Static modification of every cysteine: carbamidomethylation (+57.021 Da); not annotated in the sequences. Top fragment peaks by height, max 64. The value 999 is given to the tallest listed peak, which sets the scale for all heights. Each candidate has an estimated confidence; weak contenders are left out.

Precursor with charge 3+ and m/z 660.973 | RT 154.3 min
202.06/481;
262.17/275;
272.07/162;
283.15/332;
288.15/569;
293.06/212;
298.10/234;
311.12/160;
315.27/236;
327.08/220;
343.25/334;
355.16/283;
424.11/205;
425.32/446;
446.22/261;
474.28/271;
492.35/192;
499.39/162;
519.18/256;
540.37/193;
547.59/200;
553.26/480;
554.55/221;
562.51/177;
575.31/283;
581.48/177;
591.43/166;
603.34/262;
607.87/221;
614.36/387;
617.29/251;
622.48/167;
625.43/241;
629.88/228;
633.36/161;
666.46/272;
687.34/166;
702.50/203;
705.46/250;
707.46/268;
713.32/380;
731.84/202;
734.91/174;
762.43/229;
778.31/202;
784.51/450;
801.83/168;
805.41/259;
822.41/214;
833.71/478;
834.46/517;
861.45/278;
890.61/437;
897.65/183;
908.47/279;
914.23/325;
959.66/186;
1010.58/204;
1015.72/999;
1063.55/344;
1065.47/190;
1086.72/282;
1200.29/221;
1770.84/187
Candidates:
#1 SNLGFFDHPMEMESIAR [0.99]
Modifications: none
Molecular formula: C86H129N23O27S2
Explained intensity: 33%
Neutral mass: 1979.897 Da
Order not fixed by the main ion series: S1-N2, D7-H8, M10-M12, S14-R17
Peak assignments: 1015.72: b9; 288.15: y5^2; 202.06: b2; 833.71: y14^2; 890.61: y15^2; 1063.55: y9; 355.16: b4-17; 575.31: y5; 666.46: b6; 446.22: y4; 805.41: y13^2; 519.18: b5; 315.27: b3; 298.10: b3-17; 731.84: y12^2; 499.39: b9-18^2

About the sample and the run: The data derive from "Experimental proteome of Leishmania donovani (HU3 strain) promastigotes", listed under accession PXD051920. Source species: Leishmania donovani. Experimental condition: strain: HU3; material: promastigote cells; time: mid-logarithmic growth phase; medium: RPMI with 10% fetal bovine serum and hemin. Digestion enzyme: trypsin. Spectra from LTQ Orbitrap Velos. Fragment m/z values are accurate only to about 0.5.